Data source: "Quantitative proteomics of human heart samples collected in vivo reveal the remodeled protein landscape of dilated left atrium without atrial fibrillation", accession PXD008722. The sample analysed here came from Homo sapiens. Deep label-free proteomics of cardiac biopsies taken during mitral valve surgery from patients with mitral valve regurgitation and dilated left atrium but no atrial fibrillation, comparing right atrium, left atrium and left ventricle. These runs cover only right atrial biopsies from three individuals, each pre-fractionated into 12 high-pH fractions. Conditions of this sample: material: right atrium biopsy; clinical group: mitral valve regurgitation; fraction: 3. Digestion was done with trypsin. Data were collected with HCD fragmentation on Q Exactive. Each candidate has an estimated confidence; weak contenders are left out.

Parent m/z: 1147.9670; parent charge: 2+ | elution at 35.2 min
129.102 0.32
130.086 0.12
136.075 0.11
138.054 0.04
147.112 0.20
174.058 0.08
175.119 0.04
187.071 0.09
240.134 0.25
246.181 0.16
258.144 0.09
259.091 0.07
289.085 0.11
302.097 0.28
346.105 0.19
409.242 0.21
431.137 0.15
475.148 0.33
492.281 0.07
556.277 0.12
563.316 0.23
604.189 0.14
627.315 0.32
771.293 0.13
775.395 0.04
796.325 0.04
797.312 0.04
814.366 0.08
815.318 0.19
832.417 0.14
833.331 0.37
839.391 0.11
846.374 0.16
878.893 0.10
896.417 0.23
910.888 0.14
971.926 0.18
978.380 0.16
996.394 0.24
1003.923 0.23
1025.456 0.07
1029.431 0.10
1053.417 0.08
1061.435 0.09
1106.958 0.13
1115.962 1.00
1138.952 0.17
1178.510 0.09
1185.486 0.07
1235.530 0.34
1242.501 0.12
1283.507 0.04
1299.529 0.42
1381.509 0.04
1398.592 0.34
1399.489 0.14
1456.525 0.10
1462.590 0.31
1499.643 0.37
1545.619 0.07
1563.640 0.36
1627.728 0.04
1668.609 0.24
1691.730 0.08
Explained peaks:
m/z 147.112: y1
m/z 246.181: y2
m/z 409.242: y3
m/z 556.277: y4
m/z 627.315: y5
m/z 839.391: y7
m/z 896.417: y8
m/z 1025.456: y9
m/z 1185.486: y10
m/z 1242.501: y11
m/z 1299.529: y12
m/z 1462.590: y13
m/z 1563.640: y14
m/z 1691.730: y15
m/z 846.374: y15^2+
m/z 910.888: y16^2+
m/z 1003.923: y18^2+
m/z 1061.435: y19^2+
m/z 174.058: b1
m/z 289.085: b2
m/z 346.105: b3
m/z 475.148: b4
m/z 604.189: b5
m/z 833.331: b7
m/z 996.394: b8
m/z 1053.417: b9
m/z 1456.525: b13
m/z 1668.609: b15
m/z 129.102: y1-18
m/z 130.086: y1-17
m/z 492.281: y4-64
m/z 563.316: y5-64
m/z 775.395: y7-64
m/z 832.417: y8-64
m/z 1178.510: y11-64
m/z 1235.530: y12-64
m/z 1398.592: y13-64
m/z 1499.643: y14-64
m/z 1545.619: y14-18
m/z 1627.728: y15-64
m/z 814.366: y15-64^2+
m/z 878.893: y16-64^2+
m/z 971.926: y18-64^2+
m/z 1029.431: y19-64^2+
m/z 815.318: b7-18
m/z 978.380: b8-18
m/z 1381.509: b12-18
m/z 1115.962: precursor-64^2+
m/z 1138.952: precursor-18^2+
m/z 187.071: int GE
m/z 240.134: int EK-18
m/z 258.144: int EK
m/z 259.091: int EE
m/z 302.097: int DGE
m/z 431.137: int DGEE
m/z 136.075: imm. Y
Proposed sequence: [+42.0106]-MDGEEKTYGGC[+57.0215]EGPDAM[+15.9949]YVK - high, 99%
Modifications: acetylation on the N-terminus, carbamidomethylation on C11 and oxidation on M17; Mass error: +0.7 ppm; Explained intensity: 94%; Cleavages seen: 18 of 19; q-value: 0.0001; Protein match: Elongin-C (ELOC, Q15369); Protein positions: 1-20; Order taken from the database: P14-D15